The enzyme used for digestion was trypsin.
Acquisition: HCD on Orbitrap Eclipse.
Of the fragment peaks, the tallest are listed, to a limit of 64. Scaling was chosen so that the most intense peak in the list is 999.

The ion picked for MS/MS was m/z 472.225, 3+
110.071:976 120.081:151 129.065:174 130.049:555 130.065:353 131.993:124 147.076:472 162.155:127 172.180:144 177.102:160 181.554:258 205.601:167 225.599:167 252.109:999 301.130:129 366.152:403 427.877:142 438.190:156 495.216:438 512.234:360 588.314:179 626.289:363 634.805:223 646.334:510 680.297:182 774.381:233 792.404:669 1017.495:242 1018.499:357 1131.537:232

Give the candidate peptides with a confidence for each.
HNWGQGFRLGDQ, near certain

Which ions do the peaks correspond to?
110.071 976 H immonium
120.081 151 F immonium
129.065 174 y1-H2O
130.049 555 y1-NH3
130.065 353 ?
131.993 124 ?
147.076 472 y1
162.155 127 ?
172.180 144 ?
177.102 160 ?
181.554 258 ?
205.601 167 ?
225.599 167 ?
252.109 999 b2
301.130 129 int. NW
366.152 403 ?
427.877 142 ?
438.190 156 b3
495.216 438 b4
512.234 360 ?
588.314 179 y5
626.289 363 b11-NH3++
634.805 223 b11++
646.334 510 ?
680.297 182 b6
774.381 233 y7-H2O
792.404 669 y7
1017.495 242 ?
1018.499 357 ?
1131.537 232 ?

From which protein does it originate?
Derlin-1 (DERL1, Q9BUN8), residues 240 to 251.

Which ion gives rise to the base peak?
The ion observed at m/z 252.109 is b2. It represents the first 2 residues (HN), charge 1+.

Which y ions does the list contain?
y1, y5 and y7.